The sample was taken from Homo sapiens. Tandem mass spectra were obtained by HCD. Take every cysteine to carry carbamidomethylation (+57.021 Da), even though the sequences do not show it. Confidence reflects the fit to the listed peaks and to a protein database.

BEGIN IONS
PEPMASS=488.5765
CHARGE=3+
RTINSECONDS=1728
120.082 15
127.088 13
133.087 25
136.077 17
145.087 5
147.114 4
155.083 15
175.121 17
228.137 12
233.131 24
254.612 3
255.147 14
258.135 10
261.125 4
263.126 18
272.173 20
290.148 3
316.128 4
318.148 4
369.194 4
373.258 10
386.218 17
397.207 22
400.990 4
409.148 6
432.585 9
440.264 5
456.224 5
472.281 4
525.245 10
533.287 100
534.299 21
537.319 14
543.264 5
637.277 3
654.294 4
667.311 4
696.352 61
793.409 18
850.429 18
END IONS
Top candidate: VQNNSAGPYFNPR
Confidence: confident
PTMs: none | Elemental formula: C64H94N20O20 | Bonds covered: 9 of 12 | Source protein: Zinc finger matrin-type protein 3 (ZMAT3, Q9HA38) | Residues: 215-227 | Taxon: Homo sapiens | Observed mass: 1462.708 Da | Residues the ladder does not order: V1-Q2, S5-A6
Annotated peaks:
ion	m/z
imm F	120.08
internal GP-CO	127.09
imm Y	136.08
internal GP	155.08
y1	175.12
b2	228.14
internal PY-CO	233.13
y2-NH3	255.15
internal PY	261.13
y2	272.17
internal NNS	316.13
internal GPY	318.15
y3-NH3	369.19
y3	386.22
y6 2+	397.21
b4	456.22
b5-H2O	525.25
y4	533.29
b7-NH3	654.29
y5	696.35
y6	793.41
y7	850.43